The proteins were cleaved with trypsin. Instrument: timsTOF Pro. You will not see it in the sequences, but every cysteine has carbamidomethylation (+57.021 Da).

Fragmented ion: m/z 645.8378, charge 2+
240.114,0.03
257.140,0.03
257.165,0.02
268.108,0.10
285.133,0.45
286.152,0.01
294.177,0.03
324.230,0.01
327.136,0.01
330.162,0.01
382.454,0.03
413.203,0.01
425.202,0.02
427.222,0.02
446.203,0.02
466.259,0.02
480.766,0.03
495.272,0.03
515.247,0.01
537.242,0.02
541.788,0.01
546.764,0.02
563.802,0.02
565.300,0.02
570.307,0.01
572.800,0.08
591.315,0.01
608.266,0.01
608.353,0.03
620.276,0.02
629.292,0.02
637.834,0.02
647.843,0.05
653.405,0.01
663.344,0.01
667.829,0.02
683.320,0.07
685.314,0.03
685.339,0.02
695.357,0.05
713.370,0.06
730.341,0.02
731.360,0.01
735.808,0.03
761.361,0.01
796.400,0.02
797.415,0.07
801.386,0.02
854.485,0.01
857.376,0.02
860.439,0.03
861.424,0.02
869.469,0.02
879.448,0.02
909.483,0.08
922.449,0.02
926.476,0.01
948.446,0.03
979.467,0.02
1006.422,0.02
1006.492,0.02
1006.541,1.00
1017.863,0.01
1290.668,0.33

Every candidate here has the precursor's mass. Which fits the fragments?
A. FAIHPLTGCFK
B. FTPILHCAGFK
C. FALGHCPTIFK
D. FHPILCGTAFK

Final answer: D, FHPILCGTAFK.

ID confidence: 99%
Peak labels: y2 at 294.177 | y4 at 466.259 | y6 at 683.320 | y7 at 796.400 | y8 at 909.483 | y9 at 1006.541 | b2 at 285.133 | b4 at 495.272 | b5 at 608.353 | b7²⁺ at 413.203 | b9-H2O at 979.467 | a2 at 257.140 | p at 1290.668